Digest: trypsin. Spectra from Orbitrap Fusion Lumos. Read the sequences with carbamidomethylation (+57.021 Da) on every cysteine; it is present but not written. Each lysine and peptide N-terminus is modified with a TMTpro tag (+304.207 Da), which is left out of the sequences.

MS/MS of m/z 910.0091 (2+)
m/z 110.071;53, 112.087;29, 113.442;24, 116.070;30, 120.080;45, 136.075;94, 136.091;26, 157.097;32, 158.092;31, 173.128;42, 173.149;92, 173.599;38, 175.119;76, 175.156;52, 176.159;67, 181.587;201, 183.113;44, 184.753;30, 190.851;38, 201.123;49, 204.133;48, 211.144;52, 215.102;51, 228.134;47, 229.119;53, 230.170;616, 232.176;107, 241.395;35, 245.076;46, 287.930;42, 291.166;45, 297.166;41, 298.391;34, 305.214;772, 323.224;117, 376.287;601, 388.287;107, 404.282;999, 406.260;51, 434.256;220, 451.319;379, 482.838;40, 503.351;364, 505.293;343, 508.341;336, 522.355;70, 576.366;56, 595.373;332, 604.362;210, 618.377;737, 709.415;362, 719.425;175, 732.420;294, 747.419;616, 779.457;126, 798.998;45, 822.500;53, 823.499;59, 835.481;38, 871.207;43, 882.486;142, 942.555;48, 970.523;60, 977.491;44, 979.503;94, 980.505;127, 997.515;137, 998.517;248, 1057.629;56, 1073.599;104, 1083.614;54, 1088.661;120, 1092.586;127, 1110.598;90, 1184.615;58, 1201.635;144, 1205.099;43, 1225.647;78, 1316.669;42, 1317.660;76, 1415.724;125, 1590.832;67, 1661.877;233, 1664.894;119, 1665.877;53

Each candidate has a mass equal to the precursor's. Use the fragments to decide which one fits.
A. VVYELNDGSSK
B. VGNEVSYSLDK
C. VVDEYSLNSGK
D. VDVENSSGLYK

C fits best.

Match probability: 0.99
Annotated peaks:
* 451.319 = y1
* 508.341 = y2
* 595.373 = y3
* 709.415 = y4
* 822.500 = y5
* 1201.635 = y8
* 1316.669 = y9
* 1415.724 = y10
* 404.282 = b1
* 503.351 = b2
* 618.377 = b3
* 747.419 = b4
* 997.515 = b6
* 1110.598 = b7
* 1184.615 = y8-NH3
* 979.503 = b6-H2O
* 1092.586 = b7-H2O
* 376.287 = a1
* 719.425 = a4
* 173.128 = SL-CO internal
* 183.113 = SL-H2O internal
* 201.123 = SL internal
* 215.102 = VD internal
* 228.134 = LN internal
* 245.076 = DE internal
* 136.075 = imm Y
* 305.214 = whole tag